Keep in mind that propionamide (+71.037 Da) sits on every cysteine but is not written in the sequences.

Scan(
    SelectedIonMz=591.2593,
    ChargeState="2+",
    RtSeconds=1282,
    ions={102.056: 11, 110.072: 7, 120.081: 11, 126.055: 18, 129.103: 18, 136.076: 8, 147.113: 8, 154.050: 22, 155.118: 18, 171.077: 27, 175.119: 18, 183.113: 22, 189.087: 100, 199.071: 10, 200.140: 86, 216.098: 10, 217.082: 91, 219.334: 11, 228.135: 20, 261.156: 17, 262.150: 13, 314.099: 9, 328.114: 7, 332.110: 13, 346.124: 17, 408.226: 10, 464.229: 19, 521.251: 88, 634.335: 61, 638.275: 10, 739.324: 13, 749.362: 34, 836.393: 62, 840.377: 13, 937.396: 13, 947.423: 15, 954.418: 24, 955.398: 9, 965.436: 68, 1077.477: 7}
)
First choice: SEESDLGGTMR (99%)
Molecular formula: C45H76N14O21S | Precursor error: +0.9 ppm | Intensity explained: 61% | Bonds covered: 7 of 10 | Measured neutral mass: 1180.504 Da | Residues the ladder does not order: S1-E2, G8-M10
Labelled peaks: [(189.087, "a2+"), (217.082, "b2+"), (521.251, "y5+"), (965.436, "y9+"), (836.393, "y8+"), (634.335, "y6+"), (749.362, "y7+"), (464.229, "y4+"), (175.119, "y1+"), (346.124, "b3+"), (947.423, "y9-H2O+"), (332.110, "internal ESD"), (102.056, "immonium E"), (216.098, "internal GGT"), (199.071, "b2-H2O+"), (314.099, "internal ESD-H2O"), (328.114, "b3-H2O+")]
Probable second peptide in the scan: NLNTTDDFNK/2 at m/z 591.28, with y1+ 147.113, b2+ 228.135, y2+ 261.156, y3+ 408.226, y5+ 638.275, y6+ 739.324, y7+ 840.377, y8+ 954.418

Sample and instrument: Digestion protease: trypsin. Acquisition instrument: Q Exactive.